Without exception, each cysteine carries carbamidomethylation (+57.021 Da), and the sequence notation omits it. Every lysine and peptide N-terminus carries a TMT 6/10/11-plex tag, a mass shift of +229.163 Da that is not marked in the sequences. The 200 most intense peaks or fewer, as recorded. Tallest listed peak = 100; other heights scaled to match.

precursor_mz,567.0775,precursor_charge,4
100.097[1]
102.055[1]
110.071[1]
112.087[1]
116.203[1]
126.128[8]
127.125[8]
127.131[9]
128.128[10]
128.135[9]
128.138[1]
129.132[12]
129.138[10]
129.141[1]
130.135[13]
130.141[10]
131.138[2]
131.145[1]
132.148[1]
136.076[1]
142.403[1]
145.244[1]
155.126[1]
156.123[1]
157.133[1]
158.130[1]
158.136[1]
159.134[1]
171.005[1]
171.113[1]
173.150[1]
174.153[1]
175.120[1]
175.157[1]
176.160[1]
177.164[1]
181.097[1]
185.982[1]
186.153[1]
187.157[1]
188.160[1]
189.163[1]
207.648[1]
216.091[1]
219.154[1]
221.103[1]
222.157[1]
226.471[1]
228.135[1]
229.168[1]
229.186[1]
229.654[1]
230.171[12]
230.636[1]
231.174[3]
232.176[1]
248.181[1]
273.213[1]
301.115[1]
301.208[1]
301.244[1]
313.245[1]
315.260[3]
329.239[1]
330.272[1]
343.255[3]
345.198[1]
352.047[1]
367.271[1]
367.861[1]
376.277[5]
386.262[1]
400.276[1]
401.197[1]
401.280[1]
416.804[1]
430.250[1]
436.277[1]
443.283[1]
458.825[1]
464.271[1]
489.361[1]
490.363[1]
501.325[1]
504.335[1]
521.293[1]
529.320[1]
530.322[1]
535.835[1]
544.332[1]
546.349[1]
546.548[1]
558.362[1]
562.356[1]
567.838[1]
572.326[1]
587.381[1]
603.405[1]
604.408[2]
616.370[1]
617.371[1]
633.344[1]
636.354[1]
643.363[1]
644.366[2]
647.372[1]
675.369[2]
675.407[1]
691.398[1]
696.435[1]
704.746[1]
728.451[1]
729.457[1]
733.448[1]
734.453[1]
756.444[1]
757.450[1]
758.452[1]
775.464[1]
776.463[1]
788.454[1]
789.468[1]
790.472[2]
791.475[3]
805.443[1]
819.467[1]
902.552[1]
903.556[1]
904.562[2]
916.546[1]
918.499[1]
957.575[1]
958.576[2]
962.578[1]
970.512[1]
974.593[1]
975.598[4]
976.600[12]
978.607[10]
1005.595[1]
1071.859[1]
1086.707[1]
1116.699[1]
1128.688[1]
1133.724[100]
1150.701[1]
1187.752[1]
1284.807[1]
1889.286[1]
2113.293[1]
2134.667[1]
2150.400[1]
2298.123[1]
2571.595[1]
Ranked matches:
#1 AYGPGIEPTGNM[Oxidation]VKK | low, 60%
Measured neutral mass: 2264.281 Da
Ion assignments: 102.055 imm(E); 126.128 reporter ion; 127.125 reporter ion; 127.131 reporter ion; 128.128 reporter ion; 128.135 reporter ion; 128.138 reporter ion; 129.132 reporter ion; 129.138 reporter ion; 129.141 reporter ion; 130.135 reporter ion; 130.141 reporter ion; 131.138 reporter ion; 131.145 reporter ion; 132.148 reporter ion 13C; 136.076 imm(Y); 230.171 tag ion; 231.174 tag ion 13C; 232.176 tag ion 13C2; 273.213 a1; 301.208 b1; 367.271 y2^2+; 376.277 y1; 416.804 y3^2+; 436.277 a2; 464.271 b2; 521.293 b3; 617.371 y7-18^2+; 647.372 a5; 675.369 b5; 788.454 b6; 1086.707 y6-64; 1150.701 y6; 1187.752 y7-64; 1284.807 y8-64

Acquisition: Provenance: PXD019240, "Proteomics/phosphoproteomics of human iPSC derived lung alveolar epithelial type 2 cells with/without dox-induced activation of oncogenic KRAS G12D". In terms of species, the sample is from Homo sapiens. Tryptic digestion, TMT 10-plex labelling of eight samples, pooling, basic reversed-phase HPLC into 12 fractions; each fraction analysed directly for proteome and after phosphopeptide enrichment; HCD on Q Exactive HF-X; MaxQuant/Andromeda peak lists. Conditions of this sample: strain: iPSC line with NKX2-1 GFP and SFTPC tdTomato reporters; material: iPSC-derived alveolar epithelial type 2 cells; genotype: doxycycline-inducible KRAS G12D in AAVS1; extract: whole proteome; tmt mix: doxycycline vs vehicle. The protease used was trypsin. Measured on Q Exactive HF-X. The software merged each recognised isotope cluster into one peak at charge 1.